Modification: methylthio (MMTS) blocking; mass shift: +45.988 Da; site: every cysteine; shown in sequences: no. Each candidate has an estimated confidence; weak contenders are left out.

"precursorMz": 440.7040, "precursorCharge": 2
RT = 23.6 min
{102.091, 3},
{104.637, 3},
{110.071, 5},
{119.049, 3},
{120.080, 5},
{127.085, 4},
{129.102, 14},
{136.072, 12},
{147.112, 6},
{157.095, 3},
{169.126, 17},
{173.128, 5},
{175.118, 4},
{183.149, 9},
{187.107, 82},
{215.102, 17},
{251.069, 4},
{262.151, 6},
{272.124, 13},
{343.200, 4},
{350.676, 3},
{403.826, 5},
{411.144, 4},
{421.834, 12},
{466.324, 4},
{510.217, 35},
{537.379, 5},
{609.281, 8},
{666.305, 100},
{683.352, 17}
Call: DVGVVCSR
Certainty: almost certain, 99%
Could also be: nothing close
Backbone bonds with an ion: 6 of 7 | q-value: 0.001 | Protein match: Scavenger receptor cysteine-rich type 1 protein M130 (CD163, Q86VB7) | Location: 572-579 | Taxon: Homo sapiens | Neutral mass: 879.393 Da
Explained peaks:
129.102,internal VG-CO
157.095,internal VG
175.118,y(1)
187.107,a(2)
215.102,b(2)
262.151,y(2)
272.124,b(3)
411.144,y(3)
510.217,y(4)
609.281,y(5)
666.305,y(6)

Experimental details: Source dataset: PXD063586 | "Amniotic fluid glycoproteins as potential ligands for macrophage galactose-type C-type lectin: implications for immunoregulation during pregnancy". Taxonomy: Homo sapiens. Recorded for this sample: material: amniotic fluid. Digested with trypsin. Acquisition instrument: Orbitrap Exploris 480.